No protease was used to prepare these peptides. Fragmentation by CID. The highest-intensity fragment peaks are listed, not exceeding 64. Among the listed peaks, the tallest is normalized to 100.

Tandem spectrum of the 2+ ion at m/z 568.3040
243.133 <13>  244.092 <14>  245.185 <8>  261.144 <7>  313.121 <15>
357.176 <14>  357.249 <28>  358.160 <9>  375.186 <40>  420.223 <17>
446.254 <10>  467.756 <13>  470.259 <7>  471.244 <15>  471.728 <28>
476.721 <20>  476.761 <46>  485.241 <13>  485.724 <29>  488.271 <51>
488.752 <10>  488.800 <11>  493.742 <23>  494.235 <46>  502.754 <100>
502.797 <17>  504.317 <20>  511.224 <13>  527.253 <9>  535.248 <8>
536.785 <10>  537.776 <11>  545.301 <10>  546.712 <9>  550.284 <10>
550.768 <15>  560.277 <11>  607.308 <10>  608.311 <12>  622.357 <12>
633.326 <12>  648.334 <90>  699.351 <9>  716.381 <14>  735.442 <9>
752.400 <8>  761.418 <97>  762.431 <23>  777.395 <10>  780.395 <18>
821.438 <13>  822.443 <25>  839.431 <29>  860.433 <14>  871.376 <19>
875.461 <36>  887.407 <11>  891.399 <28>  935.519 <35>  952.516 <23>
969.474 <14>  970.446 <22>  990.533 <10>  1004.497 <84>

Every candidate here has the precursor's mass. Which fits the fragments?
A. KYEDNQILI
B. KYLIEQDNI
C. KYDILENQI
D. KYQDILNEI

Answer: D
The b and y ion matches total 3 for A, 2 for B, 2 for C and 11 for D.

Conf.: 0.99
Peaks accounted for:
502.754  b8++
761.418  b6
648.334  b5
1004.497  b8
488.271  y4
375.186  y3
875.461  b7
420.223  b3
471.244  y4-NH3
244.092  int(QD)
716.381  y6
357.176  y3-H2O
243.133  y2-H2O
358.160  y3-NH3
699.351  y6-NH3
535.248  b4
261.144  y2
470.259  y4-H2O